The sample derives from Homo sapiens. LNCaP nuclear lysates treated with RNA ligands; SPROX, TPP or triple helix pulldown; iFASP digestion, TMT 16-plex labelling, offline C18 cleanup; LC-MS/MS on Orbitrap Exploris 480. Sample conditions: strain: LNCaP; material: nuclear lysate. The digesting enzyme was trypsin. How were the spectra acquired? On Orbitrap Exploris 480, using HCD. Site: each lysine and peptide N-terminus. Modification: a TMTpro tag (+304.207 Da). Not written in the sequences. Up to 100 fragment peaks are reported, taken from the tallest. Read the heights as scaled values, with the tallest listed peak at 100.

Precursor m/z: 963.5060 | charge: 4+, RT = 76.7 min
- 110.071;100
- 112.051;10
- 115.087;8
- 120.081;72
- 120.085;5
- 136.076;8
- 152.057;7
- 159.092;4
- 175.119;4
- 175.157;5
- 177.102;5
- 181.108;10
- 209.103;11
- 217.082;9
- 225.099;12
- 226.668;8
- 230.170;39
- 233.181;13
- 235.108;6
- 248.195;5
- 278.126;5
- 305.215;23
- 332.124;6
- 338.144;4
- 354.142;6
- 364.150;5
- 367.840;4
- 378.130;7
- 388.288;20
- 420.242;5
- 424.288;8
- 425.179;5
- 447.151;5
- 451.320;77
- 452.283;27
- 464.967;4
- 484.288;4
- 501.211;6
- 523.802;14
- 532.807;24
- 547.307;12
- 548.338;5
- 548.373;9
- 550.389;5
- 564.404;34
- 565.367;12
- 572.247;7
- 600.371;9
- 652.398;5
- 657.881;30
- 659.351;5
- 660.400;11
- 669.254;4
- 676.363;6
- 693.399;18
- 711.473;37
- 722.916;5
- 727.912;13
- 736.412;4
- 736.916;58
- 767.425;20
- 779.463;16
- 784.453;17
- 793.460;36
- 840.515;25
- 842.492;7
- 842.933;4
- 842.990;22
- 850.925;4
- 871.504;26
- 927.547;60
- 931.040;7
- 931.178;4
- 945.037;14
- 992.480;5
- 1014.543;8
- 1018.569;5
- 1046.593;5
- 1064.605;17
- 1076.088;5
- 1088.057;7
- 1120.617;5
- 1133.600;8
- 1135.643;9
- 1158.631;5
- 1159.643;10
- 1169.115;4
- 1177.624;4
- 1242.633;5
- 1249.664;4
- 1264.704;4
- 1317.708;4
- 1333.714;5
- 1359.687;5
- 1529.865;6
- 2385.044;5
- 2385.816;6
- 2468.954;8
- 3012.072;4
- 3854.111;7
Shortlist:
- FISDKDASIVGFFDDSFSEAHSEFLK - 99%
Mods: only the fixed ones
Calculated monoisotopic mass: 3849.9923 Da
Matched intensity: 71%
Cleavages seen: 23 of 25
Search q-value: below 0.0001
Source protein: Protein disulfide-isomerase A3 (PDIA3, P30101)
Species: Homo sapiens
Observed mass: 3849.995 Da
Order taken from the database: S16-F17, S18-E19
What each peak is:
451.32	y1
564.40	y2
711.47	y3
840.52	y4
927.55	y5
1064.61	y6
532.81	y6^2+
1135.64	y7
676.36	y9^2+
850.93	y12^2+
452.28	b1
565.37	b2
652.40	b3
767.43	b4
600.37	b5^2+
657.88	b6^2+
693.40	b7^2+
736.92	b8^2+
793.46	b9^2+
842.99	b10^2+
871.50	b11^2+
945.04	b12^2+
1018.57	b13^2+
1076.09	b14^2+
1133.60	b15^2+
1046.59	y6-H2O
523.80	y6-H2O^2+
1333.71	y9-H2O
727.91	b8-H2O^2+
784.45	b9-H2O^2+
424.29	a1
181.11	int. AH-CO
209.10	int. AH
217.08	int. SE
225.10	int. HS
235.11	int. SF
338.14	int. EAH
354.14	int. HSE
364.15	int. FSE
378.13	int. FDD
425.18	int. SEAH
501.21	int. HSEF
548.34	int. DK
110.07	imm(H)
120.08	imm(F)
305.22	cleaved tag